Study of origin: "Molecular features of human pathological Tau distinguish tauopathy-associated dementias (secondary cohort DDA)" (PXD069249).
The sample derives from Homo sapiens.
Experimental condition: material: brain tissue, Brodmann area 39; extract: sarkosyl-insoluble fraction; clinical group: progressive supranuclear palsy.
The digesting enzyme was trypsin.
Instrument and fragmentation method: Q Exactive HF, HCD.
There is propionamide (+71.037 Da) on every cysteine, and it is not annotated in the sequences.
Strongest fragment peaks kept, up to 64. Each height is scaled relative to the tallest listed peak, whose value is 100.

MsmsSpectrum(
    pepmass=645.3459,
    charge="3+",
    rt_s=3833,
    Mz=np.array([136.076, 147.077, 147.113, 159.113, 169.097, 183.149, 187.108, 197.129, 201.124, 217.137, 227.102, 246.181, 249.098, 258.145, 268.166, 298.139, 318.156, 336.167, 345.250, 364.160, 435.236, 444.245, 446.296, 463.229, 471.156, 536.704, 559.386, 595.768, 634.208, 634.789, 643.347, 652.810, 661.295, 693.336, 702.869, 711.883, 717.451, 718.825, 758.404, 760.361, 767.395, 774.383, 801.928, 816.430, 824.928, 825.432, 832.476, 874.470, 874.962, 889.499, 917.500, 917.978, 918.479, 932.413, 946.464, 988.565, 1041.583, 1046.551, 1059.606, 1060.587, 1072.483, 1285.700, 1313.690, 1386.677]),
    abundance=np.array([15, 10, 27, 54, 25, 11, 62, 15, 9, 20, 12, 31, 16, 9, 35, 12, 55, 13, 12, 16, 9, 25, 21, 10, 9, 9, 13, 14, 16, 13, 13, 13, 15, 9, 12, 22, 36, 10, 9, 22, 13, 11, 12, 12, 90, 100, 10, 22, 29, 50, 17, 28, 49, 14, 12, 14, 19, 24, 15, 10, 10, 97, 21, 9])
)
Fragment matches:
| m/z | ion |
|---|---|
| 825.432 | y16++ isotope |
| 1285.700 | y13 |
| 824.928 | y16++ |
| 187.108 | b2 |
| 159.113 | a2 |
| 889.499 | y9 |
| 918.479 | y18++ isotope |
| 717.451 | y7 |
| 268.166 | b3-H2O |
| 246.181 | y2 |
| 917.978 | y18++ |
| 147.113 | y1 |
| 169.097 | b2-H2O |
| 874.470 | y17++ |
| 711.883 | y14++ |
| 446.296 | y4 |
| 1041.583 | y11-H2O |
| 364.160 | internal-PT[Formyl]H |
| 1059.606 | y11 |
| 197.129 | internal-VP |
| 661.295 | internal-PT[Formyl]HPEA |
| 988.565 | y10 |
| 643.347 | y13++ |
| 559.386 | y5 |
| 767.395 | y15-H2O++ |
| 227.102 | internal-PT[Formyl] |
| 345.250 | y3 |
| 298.139 | internal-PEA |
| 946.464 | b9 |
| 832.476 | y8 |
| 463.229 | internal-VPT[Formyl]H |
| 201.124 | internal-SL |
Best match: VSVPT[Formyl]HPEAVGDASLTVVK, 85%; something unlisted, 15%
Modifications: formylation on T5 | Calculated mass: 1933.0157 Da | Mass error: +0.1 ppm | Cleavages seen: 15 of 18 | Taxon: Homo sapiens | Order taken from the database: P4-T5, P7-E8, A13-S14